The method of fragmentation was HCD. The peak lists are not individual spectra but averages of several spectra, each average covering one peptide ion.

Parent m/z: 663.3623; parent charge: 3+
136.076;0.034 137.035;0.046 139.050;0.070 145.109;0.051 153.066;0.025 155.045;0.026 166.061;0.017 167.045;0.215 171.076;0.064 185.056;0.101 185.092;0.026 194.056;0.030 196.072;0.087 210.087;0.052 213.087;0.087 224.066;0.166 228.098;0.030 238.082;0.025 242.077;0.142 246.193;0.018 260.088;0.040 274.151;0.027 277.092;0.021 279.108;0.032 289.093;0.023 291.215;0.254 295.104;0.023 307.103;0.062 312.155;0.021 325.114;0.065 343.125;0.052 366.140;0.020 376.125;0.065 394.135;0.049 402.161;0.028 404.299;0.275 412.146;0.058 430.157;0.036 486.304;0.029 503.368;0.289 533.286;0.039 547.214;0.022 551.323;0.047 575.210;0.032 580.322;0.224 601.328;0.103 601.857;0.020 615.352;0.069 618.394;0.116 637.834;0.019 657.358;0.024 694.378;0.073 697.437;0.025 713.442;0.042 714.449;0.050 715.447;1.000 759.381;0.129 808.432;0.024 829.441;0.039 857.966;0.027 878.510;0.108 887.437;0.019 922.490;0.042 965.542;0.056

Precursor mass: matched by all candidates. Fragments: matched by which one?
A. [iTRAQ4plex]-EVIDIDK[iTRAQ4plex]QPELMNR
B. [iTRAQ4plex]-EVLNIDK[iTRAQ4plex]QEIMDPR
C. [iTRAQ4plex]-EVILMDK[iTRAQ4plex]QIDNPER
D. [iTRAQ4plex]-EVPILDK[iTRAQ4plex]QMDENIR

Answer: A
How many b and y ions match? 14 for A, 5 for B, 4 for C and 3 for D.

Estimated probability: 0.99
Peak annotations:
- 145.109: tag ion
- 274.151: b1
- 486.304: b3
- 533.286: y4
- 551.323: b7^2
- 580.322: y8^2
- 601.328: b4
- 615.352: b8^2
- 637.834: y9^2
- 657.358: p-H2O^3
- 694.378: y10^2
- 759.381: y6
- 808.432: y12^2
- 829.441: b6
- 857.966: y13^2
- 887.437: y7